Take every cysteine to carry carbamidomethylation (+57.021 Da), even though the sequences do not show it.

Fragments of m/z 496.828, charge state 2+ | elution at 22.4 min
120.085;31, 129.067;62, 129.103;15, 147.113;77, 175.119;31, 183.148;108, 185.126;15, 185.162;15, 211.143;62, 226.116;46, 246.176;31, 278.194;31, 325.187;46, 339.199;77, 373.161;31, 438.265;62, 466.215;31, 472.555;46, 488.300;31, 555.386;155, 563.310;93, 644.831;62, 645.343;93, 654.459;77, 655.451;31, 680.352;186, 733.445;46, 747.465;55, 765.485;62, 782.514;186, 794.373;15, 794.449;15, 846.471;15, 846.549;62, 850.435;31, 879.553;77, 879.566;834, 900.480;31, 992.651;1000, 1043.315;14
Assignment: LPQVPVIVK
Probability: 99%
Other candidates: nothing close
Elemental formula: C48H85N11O11 | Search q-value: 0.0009 | Observed mass: 991.641 Da
Peak annotations:
129.10  y(1)-H2O
147.11  y(1)
183.15  a(2)
211.14  b(2)
226.12  int(PQ)
246.18  y(2)
278.19  y(5)^2+
325.19  int(PQV)
339.20  b(3)
438.27  b(4)
555.39  y(5)
654.46  y(6)
747.47  b(7)
765.49  y(7)-NH3
782.51  y(7)
846.55  b(8)
879.57  y(8)
992.65  p

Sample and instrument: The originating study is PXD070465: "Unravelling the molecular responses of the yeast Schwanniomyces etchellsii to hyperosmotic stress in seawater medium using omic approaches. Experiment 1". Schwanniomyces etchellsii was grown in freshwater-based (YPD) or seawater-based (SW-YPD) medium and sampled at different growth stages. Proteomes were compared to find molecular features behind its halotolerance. Conditions of this sample: organism: Schwanniomyces etchellsii; strain: CECT 11406; material: yeast cells. Proteins were proteolysed with trypsin. For these measurements the instrument was TripleTOF 6600+.